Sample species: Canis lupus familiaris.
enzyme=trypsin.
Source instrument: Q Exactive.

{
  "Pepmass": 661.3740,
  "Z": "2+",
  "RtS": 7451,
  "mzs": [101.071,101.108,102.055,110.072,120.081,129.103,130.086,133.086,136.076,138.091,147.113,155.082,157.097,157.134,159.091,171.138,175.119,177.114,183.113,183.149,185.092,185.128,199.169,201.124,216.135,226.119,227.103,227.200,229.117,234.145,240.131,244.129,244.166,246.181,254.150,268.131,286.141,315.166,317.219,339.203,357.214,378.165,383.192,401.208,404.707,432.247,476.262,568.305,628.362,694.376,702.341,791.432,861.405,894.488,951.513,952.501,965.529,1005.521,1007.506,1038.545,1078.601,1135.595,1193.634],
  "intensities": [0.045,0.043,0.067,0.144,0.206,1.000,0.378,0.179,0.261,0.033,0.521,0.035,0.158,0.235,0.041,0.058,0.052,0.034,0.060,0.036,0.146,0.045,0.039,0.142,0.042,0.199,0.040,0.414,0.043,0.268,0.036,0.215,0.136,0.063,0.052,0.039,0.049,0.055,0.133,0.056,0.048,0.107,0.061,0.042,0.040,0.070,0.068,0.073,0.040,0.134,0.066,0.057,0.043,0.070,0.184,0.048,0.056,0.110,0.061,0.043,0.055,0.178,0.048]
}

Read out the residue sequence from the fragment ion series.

The precursor has m/z 661.3740 and charge 2+, which gives a neutral mass of 1320.733 Da.

With water plus a proton (19.018) as the starting point, the y ladder from the C-terminus reads:
y1 147.113: +128.095 = K
y2 246.181: +99.068 = V
y3 317.219: +71.038 = A
y4 432.247: +115.028 = D
y6 694.376: +262.129 = possibly V + Y (order not shown)
y8 894.488: +200.112 = possibly L/I + S, or T + V (order not shown)
y9 965.529: +71.041 = A
y10 1078.601: +113.072 = L/I
y11 1193.634: +115.033 = D
Interval from the last y ion to the full peptide (MH+): 128.11 = K

b ladder, read from the N-terminal end, beginning with a proton (1.007):
b2 244.129: +243.122 = possibly D + K, or R + S (order not shown)
b3 357.214: +113.085 = L/I
b ion 628.362: +271.148 = possibly D + R (order not shown)
b ion 791.432: +163.070 = Y
b ion 1005.521: +214.089 = possibly D + V (order not shown)
MH+ - H2O - last b ion: 298.21 = a gap of unknown composition

The complement of y 432.247 lies 99.07 from b 791.432: V

Partial sequence: KDLA[200.112]YVDAVK. Read L as L or I.

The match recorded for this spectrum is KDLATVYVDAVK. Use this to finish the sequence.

200.112: TV, 200.116 by calculation
Total: 1320.729 Da calculated, 1320.733 Da from the precursor.

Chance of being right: 99%
Peaks accounted for: [(129.10, "y1-H2O"), (147.11, "y1"), (130.09, "y1-NH3"), (136.08, "imm Y"), (244.13, "b2"), (226.12, "b2-H2O"), (694.38, "y6"), (317.22, "y3"), (1005.52, "b9"), (378.17, "int. YVD"), (432.25, "y4"), (894.49, "y8"), (246.18, "y2"), (791.43, "b7"), (965.53, "y9"), (339.20, "b3-H2O"), (1078.60, "y10"), (286.14, "int. VDA"), (357.21, "b3"), (1193.63, "y11"), (101.11, "a1"), (216.14, "a2"), (227.10, "b2-NH3"), (628.36, "b6")]